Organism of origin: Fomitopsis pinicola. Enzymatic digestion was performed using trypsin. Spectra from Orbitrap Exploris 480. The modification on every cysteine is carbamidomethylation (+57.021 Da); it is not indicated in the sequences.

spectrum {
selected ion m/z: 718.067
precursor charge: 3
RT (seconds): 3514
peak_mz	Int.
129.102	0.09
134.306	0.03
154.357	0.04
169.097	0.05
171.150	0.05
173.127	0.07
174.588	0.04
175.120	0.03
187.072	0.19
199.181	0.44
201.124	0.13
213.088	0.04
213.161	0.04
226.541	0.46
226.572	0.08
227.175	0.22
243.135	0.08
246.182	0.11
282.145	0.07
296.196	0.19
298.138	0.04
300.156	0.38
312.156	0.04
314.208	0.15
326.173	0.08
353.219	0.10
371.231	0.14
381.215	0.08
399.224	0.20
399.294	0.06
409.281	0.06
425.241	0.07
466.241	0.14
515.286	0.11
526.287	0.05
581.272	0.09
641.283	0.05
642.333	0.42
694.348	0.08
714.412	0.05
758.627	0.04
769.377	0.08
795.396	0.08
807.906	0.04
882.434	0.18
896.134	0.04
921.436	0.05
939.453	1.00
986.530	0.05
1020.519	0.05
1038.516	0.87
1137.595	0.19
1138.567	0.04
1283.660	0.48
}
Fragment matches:
246.182  y2
515.286  y5
714.412  y7
986.530  y10
1283.660  y13
642.333  y13(2+)
227.175  b2
314.208  b3
129.102  y1-H2O
296.196  b3-H2O
409.281  b4-H2O
199.181  a2
298.138  internal-PAE
Peptide: IISLIETVPAENSAAKPGDVK (0.90)
PTMs: none | Explained intensity: 30% | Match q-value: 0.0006 | Precursor neutral mass: 2151.179 Da